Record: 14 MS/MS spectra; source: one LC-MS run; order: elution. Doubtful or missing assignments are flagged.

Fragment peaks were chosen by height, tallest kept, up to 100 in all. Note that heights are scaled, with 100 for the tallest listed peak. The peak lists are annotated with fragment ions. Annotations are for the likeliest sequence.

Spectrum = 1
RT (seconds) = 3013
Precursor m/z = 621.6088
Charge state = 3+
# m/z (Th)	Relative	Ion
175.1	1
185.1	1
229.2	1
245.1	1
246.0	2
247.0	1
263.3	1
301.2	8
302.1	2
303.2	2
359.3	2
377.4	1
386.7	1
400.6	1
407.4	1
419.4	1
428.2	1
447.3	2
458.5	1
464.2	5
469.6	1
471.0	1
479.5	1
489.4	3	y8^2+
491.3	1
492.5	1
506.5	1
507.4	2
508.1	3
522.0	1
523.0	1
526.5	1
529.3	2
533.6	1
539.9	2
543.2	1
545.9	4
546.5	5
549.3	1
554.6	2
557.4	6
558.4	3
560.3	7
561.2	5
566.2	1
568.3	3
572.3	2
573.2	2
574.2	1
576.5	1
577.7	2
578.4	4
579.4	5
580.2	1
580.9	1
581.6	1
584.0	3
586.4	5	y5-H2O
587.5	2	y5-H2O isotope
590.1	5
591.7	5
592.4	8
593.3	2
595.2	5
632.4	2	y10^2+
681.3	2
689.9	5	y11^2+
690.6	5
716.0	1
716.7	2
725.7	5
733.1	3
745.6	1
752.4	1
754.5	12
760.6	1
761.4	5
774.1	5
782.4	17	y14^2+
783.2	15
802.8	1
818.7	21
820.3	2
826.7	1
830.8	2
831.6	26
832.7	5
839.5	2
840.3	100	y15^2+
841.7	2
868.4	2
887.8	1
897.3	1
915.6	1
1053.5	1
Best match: ALDGGADK[Carbamyl]DEEDSEGRR (prob. 0.85); or something unlisted (prob. 0.15)
PTMs: carbamylation on K8
Elemental formula: C71H115N25O34
Precursor mass error: +0.4 ppm
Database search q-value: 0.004

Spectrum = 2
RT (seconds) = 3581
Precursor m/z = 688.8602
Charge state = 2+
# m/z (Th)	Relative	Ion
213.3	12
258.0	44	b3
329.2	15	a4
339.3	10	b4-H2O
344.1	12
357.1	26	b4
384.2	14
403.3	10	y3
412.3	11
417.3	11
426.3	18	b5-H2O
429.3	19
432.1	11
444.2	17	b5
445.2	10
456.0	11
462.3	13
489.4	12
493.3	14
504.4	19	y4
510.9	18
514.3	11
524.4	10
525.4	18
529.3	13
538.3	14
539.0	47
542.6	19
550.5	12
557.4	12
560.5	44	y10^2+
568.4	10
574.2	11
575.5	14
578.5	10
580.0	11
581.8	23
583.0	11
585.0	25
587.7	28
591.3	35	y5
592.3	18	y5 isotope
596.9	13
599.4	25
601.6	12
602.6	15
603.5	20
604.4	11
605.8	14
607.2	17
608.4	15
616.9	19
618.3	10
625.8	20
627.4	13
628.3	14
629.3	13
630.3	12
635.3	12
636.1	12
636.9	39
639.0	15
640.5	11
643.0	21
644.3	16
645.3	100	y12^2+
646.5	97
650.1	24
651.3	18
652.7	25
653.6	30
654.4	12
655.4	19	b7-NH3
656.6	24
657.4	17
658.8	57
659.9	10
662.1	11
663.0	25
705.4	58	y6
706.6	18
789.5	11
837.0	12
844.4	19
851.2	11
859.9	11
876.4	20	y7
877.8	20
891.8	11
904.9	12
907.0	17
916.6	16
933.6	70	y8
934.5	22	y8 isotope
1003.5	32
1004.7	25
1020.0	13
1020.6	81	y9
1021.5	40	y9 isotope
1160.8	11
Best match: SGLVSGK[Carbamyl]NSTLDR (prob. 0.45); or SGLVSGK[Carbamyl]NSTIDR (prob. 0.45)
These differ only by I and L, which have the same mass.

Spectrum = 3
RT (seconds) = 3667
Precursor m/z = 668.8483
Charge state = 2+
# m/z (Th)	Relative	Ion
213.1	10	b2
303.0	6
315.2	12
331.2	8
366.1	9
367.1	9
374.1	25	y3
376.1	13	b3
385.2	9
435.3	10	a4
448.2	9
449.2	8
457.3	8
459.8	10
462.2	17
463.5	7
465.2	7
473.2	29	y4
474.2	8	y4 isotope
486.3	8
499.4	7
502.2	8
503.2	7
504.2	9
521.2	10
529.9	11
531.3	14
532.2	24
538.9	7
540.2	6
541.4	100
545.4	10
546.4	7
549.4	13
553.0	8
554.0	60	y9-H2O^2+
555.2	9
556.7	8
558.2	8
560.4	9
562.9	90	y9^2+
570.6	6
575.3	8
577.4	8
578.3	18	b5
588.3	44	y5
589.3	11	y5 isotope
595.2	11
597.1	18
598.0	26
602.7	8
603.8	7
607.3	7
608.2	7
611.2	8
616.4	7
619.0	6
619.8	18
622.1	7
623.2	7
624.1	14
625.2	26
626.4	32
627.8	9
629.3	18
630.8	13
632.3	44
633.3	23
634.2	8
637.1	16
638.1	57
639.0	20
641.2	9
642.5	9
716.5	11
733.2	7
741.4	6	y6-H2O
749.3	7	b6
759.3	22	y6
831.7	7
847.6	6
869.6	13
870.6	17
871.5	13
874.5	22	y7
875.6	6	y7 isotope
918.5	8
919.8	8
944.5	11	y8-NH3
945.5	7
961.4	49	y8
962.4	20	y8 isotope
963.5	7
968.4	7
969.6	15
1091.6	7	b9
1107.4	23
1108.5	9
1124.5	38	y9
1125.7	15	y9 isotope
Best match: VLYSDK[Carbamyl]DVQAR (prob. 0.90)
PTMs: carbamylation on K6
Elemental formula: C57H93N17O20
Precursor mass error: +2.8 ppm
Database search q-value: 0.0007

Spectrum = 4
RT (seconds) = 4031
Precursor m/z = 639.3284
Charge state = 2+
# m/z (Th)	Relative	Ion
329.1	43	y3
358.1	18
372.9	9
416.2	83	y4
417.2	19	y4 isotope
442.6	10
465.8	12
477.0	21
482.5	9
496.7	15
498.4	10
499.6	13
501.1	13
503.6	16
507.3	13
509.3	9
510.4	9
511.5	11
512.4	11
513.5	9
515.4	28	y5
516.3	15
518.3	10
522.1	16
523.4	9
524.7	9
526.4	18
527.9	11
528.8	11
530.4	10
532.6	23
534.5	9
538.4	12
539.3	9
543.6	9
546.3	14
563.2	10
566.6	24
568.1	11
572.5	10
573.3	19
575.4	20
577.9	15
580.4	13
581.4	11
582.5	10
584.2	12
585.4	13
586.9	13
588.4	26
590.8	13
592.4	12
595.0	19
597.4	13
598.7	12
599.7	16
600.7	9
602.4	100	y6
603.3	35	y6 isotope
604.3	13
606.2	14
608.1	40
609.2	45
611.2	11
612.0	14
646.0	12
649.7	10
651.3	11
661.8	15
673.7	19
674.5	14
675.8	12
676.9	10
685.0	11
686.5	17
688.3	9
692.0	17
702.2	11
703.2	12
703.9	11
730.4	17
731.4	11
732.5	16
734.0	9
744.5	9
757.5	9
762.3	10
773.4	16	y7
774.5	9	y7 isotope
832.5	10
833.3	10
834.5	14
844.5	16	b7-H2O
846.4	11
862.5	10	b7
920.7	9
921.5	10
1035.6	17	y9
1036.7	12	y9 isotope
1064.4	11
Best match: IEDFK[Carbamyl]SVSPGR (prob. 0.90)
PTMs: carbamylation on K5
Elemental formula: C55H88N16O19
Precursor mass error: +0.8 ppm
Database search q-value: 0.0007

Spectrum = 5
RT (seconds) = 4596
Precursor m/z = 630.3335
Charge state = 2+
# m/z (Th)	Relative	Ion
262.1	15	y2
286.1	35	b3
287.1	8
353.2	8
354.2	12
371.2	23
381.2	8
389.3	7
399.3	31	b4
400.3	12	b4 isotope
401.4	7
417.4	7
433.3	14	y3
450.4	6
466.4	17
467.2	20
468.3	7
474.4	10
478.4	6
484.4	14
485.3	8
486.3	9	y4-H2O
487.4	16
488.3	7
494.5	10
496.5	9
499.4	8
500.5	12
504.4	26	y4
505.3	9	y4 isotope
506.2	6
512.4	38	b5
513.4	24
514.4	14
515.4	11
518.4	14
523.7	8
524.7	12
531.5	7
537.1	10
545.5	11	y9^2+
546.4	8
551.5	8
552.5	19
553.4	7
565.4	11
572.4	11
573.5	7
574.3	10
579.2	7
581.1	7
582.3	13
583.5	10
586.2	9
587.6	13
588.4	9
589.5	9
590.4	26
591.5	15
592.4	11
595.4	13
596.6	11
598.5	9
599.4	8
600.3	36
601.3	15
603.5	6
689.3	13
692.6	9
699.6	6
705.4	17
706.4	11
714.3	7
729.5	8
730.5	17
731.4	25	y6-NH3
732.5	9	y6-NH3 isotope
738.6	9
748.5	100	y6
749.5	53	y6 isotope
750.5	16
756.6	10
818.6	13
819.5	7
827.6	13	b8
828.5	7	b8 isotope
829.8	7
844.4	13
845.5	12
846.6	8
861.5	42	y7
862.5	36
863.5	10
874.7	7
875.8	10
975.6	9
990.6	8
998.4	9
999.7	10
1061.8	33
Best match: LGDLLDEAK[Carbamyl]SR (prob. 0.90)
PTMs: carbamylation on K9
Elemental formula: C52H90N16O20
Precursor mass error: +0.6 ppm
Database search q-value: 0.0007

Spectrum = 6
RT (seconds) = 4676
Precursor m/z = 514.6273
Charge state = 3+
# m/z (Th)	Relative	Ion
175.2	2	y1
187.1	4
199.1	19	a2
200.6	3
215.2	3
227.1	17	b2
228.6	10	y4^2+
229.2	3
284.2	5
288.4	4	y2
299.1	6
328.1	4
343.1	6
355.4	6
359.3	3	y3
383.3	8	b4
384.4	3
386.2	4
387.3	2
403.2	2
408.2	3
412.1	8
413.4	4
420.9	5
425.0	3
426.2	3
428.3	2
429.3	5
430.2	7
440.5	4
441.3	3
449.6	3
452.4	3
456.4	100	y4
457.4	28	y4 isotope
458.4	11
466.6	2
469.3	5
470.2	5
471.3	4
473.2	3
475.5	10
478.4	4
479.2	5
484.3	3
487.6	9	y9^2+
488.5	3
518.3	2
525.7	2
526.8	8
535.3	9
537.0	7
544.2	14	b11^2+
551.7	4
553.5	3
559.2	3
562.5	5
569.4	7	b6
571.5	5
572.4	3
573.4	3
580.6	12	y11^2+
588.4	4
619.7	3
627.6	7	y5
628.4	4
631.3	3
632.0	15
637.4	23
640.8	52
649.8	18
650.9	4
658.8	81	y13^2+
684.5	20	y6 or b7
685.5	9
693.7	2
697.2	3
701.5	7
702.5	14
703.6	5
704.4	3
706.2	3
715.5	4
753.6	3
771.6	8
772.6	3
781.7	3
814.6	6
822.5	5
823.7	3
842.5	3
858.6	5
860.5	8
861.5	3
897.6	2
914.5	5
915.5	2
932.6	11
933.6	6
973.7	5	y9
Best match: IIGVSVDSSGK[Carbamyl]PALR (prob. 0.90)
PTMs: carbamylation on K11
Elemental formula: C66H116N20O22
Precursor mass error: +1.8 ppm
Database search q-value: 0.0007

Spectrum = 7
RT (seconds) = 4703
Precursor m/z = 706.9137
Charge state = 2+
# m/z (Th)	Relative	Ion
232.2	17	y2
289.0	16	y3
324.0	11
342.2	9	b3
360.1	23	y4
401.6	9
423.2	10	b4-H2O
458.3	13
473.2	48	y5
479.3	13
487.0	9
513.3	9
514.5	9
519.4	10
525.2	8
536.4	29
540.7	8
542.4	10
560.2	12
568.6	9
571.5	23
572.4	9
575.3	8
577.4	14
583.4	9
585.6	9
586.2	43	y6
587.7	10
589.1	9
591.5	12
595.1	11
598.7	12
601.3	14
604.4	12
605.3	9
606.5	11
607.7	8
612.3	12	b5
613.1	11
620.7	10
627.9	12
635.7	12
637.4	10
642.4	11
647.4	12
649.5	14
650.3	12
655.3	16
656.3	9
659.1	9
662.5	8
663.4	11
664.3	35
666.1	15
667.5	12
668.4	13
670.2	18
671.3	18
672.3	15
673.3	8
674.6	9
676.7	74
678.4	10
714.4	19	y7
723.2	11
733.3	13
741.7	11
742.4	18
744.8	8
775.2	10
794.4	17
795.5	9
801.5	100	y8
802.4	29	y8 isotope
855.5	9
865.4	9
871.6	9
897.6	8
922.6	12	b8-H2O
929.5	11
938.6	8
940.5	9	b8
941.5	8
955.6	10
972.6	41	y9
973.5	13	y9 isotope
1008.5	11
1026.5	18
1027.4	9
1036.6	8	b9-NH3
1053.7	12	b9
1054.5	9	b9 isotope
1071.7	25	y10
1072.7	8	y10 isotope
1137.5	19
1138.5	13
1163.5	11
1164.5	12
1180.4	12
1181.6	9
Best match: EIVVK[Carbamyl]SQILAGGR (prob. 0.90)
PTMs: carbamylation on K5
Elemental formula: C61H109N19O19
Precursor mass error: -1.3 ppm
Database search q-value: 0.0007

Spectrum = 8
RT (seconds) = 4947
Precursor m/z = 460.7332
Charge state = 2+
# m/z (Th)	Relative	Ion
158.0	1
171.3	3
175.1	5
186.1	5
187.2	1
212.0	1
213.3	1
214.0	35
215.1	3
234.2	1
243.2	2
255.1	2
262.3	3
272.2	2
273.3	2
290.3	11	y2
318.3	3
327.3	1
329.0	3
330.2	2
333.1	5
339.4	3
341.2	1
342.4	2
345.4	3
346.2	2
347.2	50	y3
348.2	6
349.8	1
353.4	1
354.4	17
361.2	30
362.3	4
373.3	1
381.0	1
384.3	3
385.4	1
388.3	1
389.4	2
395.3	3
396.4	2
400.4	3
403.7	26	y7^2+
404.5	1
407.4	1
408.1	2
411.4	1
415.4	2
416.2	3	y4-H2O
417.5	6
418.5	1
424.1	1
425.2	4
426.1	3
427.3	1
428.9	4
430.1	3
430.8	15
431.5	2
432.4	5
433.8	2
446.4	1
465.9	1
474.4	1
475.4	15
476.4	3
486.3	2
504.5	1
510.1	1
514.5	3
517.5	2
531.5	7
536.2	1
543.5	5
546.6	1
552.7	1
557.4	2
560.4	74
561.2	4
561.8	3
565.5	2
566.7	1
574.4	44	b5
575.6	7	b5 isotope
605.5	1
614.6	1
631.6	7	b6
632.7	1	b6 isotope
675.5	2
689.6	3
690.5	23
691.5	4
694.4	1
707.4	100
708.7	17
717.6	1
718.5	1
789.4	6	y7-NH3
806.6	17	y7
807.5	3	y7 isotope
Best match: [Carbamyl]-AMIKSGDR (prob. 0.65); or something unlisted (prob. 0.35)

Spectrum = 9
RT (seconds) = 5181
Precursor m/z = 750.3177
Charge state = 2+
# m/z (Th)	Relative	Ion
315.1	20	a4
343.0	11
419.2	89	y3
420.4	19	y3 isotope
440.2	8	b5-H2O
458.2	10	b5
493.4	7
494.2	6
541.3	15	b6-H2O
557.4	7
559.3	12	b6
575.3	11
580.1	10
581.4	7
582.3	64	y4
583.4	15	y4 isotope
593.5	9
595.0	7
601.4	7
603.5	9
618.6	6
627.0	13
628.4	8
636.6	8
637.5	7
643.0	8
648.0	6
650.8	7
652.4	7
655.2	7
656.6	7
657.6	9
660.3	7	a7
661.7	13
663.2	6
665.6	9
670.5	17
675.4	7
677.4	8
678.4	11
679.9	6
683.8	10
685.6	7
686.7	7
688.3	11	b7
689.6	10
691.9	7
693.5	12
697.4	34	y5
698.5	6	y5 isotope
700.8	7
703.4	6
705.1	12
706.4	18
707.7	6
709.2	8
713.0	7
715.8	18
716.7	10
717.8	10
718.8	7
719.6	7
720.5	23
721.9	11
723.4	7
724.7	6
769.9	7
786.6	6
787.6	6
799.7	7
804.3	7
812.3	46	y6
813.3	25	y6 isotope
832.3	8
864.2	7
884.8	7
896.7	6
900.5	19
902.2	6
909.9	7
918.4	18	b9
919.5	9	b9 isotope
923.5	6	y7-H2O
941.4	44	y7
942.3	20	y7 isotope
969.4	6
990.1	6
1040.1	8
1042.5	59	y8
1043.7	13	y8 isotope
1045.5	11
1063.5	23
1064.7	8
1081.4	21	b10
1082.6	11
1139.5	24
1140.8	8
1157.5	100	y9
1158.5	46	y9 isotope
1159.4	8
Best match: N[Deamidated]GGIDTEDDYPFR (prob. 0.90)
PTMs: deamidation on N1
Elemental formula: C64H90N16O26
Precursor mass error: -0.2 ppm
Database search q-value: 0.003

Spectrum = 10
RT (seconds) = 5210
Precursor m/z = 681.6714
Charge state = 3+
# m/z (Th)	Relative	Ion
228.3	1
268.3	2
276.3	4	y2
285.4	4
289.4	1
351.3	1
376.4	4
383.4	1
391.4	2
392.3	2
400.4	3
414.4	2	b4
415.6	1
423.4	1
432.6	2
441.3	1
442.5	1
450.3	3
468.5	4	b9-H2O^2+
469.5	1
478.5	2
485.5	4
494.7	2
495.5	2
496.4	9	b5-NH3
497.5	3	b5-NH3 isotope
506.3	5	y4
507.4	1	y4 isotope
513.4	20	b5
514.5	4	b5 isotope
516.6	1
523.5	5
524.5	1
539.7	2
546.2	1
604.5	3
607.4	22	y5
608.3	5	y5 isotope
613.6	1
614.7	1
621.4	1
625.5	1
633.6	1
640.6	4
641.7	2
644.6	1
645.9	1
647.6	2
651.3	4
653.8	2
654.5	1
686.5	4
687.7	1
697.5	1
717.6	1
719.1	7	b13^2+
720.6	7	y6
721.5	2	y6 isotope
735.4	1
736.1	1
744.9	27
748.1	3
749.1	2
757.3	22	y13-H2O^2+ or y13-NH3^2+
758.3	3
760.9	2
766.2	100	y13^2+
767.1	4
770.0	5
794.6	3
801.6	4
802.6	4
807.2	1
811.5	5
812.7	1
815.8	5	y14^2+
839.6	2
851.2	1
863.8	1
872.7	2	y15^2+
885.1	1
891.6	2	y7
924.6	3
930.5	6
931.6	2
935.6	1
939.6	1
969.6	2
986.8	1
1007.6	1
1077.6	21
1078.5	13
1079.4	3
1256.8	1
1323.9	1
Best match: ADLNVPLDDAQK[Carbamyl]ITDDTR (prob. 0.90)
PTMs: carbamylation on K12
Elemental formula: C84H139N25O34
Precursor mass error: +0.4 ppm
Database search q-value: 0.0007

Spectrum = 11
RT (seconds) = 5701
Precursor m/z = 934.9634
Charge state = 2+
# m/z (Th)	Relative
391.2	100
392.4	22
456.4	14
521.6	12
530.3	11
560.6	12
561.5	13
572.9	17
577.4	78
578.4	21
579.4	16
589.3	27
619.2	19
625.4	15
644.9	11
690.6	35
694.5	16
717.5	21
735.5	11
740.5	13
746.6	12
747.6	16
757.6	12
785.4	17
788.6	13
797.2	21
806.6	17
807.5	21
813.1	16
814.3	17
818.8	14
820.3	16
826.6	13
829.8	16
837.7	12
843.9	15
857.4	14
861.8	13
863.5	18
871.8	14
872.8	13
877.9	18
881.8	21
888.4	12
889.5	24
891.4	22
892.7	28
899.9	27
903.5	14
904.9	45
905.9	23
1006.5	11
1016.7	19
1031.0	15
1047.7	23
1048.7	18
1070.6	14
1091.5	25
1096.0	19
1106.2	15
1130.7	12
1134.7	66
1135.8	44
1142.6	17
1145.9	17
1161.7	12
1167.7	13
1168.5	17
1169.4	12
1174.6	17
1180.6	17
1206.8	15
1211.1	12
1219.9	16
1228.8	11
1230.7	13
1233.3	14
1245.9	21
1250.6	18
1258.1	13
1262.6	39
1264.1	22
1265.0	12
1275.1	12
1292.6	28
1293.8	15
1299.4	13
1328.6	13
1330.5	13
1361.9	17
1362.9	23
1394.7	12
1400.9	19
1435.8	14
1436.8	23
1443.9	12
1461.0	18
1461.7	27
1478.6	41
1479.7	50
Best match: unidentified

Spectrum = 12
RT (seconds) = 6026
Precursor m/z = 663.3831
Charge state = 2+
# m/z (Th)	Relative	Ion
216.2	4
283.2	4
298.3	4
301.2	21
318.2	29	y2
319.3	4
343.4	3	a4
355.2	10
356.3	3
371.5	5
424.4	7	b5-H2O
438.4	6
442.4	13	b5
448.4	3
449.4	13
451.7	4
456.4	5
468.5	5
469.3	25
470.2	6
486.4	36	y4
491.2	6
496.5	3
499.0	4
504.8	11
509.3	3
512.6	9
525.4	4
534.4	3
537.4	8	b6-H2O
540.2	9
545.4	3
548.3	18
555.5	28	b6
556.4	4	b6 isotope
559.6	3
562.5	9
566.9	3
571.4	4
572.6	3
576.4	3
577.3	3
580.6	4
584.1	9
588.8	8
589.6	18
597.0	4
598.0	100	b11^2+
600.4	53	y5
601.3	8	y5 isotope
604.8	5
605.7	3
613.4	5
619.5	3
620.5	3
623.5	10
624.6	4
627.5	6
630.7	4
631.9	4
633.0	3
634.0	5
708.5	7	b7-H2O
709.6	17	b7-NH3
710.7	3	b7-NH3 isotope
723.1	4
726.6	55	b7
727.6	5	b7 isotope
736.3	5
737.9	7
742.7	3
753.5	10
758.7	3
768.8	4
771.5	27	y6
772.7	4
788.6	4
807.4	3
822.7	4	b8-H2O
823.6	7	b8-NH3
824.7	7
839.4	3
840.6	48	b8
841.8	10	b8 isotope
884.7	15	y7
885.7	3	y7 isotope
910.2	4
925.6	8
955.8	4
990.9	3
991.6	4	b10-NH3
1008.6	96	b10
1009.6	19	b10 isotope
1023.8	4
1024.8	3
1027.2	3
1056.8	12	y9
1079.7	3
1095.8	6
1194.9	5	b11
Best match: AVVTALK[Carbamyl]NPAWL (prob. 0.90)
PTMs: carbamylation on K7
Elemental formula: C62H100N16O16
Precursor mass error: +1.0 ppm
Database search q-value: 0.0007

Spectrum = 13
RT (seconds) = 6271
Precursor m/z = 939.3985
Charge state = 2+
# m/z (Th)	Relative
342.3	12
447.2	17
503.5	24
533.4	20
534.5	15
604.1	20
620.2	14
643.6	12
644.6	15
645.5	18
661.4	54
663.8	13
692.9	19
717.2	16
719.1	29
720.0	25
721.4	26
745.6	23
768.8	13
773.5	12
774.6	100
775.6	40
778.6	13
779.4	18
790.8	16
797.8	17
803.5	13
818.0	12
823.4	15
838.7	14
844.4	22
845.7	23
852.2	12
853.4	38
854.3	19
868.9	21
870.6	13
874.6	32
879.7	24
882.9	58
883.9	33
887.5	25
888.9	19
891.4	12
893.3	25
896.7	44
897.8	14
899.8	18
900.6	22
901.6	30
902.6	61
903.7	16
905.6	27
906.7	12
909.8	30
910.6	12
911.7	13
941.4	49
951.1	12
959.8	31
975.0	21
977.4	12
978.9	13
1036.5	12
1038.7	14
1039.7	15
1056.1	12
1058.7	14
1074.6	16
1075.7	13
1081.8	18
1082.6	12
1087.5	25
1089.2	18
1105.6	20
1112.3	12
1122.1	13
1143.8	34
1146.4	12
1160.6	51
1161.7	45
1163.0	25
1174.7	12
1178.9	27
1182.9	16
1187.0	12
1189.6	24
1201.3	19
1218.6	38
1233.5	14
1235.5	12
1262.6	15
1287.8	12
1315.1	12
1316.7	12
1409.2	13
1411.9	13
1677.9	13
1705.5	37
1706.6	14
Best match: no confident match

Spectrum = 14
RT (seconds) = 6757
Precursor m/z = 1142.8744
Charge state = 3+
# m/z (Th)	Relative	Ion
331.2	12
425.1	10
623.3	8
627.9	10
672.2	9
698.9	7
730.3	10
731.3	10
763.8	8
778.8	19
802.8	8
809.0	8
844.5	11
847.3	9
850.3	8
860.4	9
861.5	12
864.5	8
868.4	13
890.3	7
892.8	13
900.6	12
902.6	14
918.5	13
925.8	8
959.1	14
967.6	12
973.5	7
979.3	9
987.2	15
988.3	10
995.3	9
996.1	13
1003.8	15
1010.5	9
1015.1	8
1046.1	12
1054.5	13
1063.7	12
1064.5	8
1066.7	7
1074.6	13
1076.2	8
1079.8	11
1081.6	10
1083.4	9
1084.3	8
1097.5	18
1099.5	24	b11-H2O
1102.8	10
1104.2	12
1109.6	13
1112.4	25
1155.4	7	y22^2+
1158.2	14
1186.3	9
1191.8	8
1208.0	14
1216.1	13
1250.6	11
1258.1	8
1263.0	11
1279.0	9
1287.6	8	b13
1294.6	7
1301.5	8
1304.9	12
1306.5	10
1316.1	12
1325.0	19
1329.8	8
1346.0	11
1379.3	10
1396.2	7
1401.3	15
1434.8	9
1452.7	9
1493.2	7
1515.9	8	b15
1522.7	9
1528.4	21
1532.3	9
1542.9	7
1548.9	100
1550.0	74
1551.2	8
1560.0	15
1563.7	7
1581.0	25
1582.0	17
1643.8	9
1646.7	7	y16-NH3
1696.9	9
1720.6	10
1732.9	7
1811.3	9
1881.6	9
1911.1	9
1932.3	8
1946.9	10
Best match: SKFTTPAGDDPVAIDFTGM[Oxidation]GKGEAWVN[Deamidated]GQSIGR (prob. 0.20); or DLPDSIGGM[Oxidation]TSLTQYIADPMPATLAEESRAMK selected as M+1 (prob. 0.05); or SKFTTPAGDDPVAIDFTGM[Oxidation]GKGEAWVNGQSIGR selected as M+1 (prob. 0.05); or something unlisted (prob. 0.70)

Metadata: Species in the dataset: Triticum aestivum and [Pennisetum] glaucum subsp. monodii. Comparative physiological and proteomic study of drought stress responses in drought-tolerant and susceptible genotypes of pearl millet (843-22B, ICTP8203) and wheat (White Fife, TRI 5630). Roots, leaves and seeds were collected from well-watered control and drought-stressed plants with four biological replicates per condition to define stay-green and senescence proteome signatures. For digestion, trypsin was used. Instrument: LTQ Orbitrap Elite; fragmentation: CID. Fragment masses are of low resolution, good to about 0.5 m/z.